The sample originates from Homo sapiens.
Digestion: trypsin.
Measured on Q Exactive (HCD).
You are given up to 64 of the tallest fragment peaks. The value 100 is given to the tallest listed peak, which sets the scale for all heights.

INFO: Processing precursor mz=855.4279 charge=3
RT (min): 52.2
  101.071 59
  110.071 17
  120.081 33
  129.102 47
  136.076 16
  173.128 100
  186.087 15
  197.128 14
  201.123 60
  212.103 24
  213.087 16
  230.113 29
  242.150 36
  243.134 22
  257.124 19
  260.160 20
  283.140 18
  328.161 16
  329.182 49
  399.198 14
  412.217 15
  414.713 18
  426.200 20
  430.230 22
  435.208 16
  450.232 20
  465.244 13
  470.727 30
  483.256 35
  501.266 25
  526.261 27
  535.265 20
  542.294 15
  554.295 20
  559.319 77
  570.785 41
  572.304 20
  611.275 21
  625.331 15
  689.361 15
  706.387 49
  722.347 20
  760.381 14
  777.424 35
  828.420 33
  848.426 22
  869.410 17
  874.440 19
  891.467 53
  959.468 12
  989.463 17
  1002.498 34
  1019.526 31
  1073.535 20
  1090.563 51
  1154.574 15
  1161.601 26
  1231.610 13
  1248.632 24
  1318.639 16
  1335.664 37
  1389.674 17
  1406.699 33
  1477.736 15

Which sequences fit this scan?
TVQTAAANAASTAASSAAQNAFKGNQI
Probability: 99%
Lower-ranked matches: none

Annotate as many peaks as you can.
- Imm-Q, 101.07
- Imm-F, 120.08
- a2, 173.13
- int(AN), 186.09
- b2, 201.12
- int(QT-H2O), 212.10
- int(QT), 230.11
- y2-H2O, 242.15
- y2-NH3, 243.13
- int(AAN), 257.12
- y2, 260.16
- int(AAAN), 328.16
- b3, 329.18
- b4-H2O, 412.22
- b4, 430.23
- b5-H2O, 483.26
- b5, 501.27
- y5-NH3, 542.29
- b6-H2O, 554.30
- y5, 559.32
- b6, 572.30
- b7-H2O, 625.33
- y6-NH3, 689.36
- y6, 706.39
- y7, 777.42
- b9, 828.42
- y8-NH3, 874.44
- y8, 891.47
- y9-NH3, 1002.50
- y9, 1019.53
- y10-NH3, 1073.54
- y10, 1090.56
- y11, 1161.60
- y12-NH3, 1231.61
- y12, 1248.63
- y13-NH3, 1318.64
- y13, 1335.66
- y14-NH3, 1389.67
- y14, 1406.70
- y15, 1477.74

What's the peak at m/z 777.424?
That peak, m/z 777.424, is y7: the last 7 residues (AFKGNQI), charge 1+.

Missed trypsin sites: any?
Count: 1. Location: after K23.

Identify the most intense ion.
Ion: a2. m/z: 173.128. Corresponds to the first 2 residues (TV), charge 1+, minus CO.